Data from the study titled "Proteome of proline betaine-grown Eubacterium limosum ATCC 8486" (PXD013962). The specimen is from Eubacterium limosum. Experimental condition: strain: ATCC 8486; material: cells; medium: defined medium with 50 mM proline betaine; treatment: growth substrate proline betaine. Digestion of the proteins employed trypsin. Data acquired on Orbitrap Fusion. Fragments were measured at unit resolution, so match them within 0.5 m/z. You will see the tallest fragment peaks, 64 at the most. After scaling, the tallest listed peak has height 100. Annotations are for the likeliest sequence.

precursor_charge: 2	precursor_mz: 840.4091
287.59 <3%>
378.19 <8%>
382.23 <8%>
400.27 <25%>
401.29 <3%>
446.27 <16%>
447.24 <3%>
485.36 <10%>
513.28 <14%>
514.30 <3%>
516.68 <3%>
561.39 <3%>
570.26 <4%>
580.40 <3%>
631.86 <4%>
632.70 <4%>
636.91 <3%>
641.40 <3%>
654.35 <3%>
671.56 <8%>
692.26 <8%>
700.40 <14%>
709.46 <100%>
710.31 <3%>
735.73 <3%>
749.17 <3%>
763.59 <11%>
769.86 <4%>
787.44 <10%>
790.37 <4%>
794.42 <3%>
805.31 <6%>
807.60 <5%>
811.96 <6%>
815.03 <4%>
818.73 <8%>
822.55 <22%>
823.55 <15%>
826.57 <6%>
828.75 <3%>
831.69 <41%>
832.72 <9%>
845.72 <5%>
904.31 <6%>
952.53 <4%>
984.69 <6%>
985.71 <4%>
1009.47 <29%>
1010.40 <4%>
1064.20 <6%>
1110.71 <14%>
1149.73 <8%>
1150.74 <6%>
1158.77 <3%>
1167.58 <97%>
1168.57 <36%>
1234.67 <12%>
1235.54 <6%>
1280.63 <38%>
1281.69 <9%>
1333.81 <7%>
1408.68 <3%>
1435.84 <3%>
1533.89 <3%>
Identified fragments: 446.27: y4; 561.39: y5; 952.53: y8; 1009.47: y9; 1110.71: y10; 1167.58: y11; 1280.63: y12; 709.46: y13++; 400.27: b3; 513.28: b4; 570.26: b5; 671.56: b6; 1234.67: b11; 631.86: y12-H2O++; 382.23: b3-H2O; 654.35: b6-NH3; 485.36: a4; 700.40: a7 or y13-H2O++; 831.69: parent-H2O++; 401.29: b3 13C; 447.24: y4 13C; 514.30: b4 13C; 1010.40: y9 13C; 1168.57: y11 13C; 1235.54: b11 13C; 1281.69: y12 13C
Peptide call: YVHLGTGNYNDVTAR (prob. 99%)
Formula: C73H110N22O24; Calculated monoisotopic mass: 1678.8063 Da; Backbone bonds with an ion: 8 of 14; Order taken from the database: Y1-V2, N8-N10, V12-R15